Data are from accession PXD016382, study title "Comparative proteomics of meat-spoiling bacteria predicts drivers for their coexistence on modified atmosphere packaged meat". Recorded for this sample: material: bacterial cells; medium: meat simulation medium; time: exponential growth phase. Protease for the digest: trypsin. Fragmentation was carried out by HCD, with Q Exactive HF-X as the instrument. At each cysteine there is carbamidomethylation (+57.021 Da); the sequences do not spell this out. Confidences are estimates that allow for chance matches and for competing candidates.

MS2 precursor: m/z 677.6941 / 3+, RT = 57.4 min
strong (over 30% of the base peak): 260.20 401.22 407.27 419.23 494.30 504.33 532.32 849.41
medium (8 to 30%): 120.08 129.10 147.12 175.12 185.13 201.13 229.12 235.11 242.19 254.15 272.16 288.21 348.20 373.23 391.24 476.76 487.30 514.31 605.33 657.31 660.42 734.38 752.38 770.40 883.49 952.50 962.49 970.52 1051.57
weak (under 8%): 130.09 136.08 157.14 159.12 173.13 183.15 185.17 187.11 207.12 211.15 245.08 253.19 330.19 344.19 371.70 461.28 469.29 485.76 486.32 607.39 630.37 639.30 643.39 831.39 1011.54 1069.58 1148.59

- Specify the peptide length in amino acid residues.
  17 residues in total.

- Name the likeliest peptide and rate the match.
  1. EVYHQLISVIDETSEIR: 99%

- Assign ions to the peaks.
  175.12 [y1], 288.21 [y2], 605.33 [y5], 734.38 [y6], 849.41 [y7], 962.49 [y8], 1148.59 [y10], 229.12 [b2], 657.31 [b5], 770.40 [b6], 883.49 [b7], 970.52 [b8], 485.76 [b8^2+], 1069.58 [b9], 831.39 [y7-H2O], 639.30 [b5-H2O], 752.38 [b6-H2O], 952.50 [b8-H2O], 476.76 [b8-H2O^2+], 1051.57 [b9-H2O], 201.13 [a2], 136.08 [imm(Y)]

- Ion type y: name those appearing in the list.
  y1, y2, y5, y6, y7, y8 and y10.